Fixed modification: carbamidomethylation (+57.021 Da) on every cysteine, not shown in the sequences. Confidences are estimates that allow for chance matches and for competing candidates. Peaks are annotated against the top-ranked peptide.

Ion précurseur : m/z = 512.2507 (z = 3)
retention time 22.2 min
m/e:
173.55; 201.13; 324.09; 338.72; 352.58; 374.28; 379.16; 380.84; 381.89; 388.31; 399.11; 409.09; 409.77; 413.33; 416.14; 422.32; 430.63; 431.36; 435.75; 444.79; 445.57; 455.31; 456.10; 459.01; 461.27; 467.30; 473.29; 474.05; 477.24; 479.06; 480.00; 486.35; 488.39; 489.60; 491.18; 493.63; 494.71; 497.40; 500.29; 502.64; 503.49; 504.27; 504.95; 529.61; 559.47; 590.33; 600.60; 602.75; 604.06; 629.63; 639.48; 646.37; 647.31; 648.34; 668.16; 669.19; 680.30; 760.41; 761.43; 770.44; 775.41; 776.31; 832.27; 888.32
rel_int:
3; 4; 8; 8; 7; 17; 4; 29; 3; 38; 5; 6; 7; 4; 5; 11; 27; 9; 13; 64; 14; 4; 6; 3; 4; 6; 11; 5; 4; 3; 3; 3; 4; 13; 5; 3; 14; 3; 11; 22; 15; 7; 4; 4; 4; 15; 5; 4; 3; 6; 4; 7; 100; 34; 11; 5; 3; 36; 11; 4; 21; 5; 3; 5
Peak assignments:
* 380.84 = y7^2
* 388.31 = b7^2
* 435.75 = b8-H2O^2
* 444.79 = b8^2
* 461.27 = y4
* 473.29 = b9^2
* 486.35 = b4
* 590.33 = y5
* 647.31 = y6
* 648.34 = y6 isotope
* 668.16 = y12^2
* 760.41 = y7
* 761.43 = y7 isotope
* 775.41 = b7
* 776.31 = b7 isotope
* 888.32 = b8
Plausible peptides:
- AEERM[Oxidation]AALGEENAK	0.99
Modifications: oxidation on M5
Chemical formula: C61H103N19O25S
Bonds covered: 6 of 13
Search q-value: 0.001
Residues the ladder does not order: A1-E2, E3-R4, M5-A7, E11-K14

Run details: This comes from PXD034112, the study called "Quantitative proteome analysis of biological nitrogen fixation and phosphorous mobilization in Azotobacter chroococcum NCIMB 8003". The peptides come from proteins digested with trypsin. Spectra were acquired by CID fragmentation; the instrument was Orbitrap Fusion. MS2 resolution: low (0.5 m/z tolerance).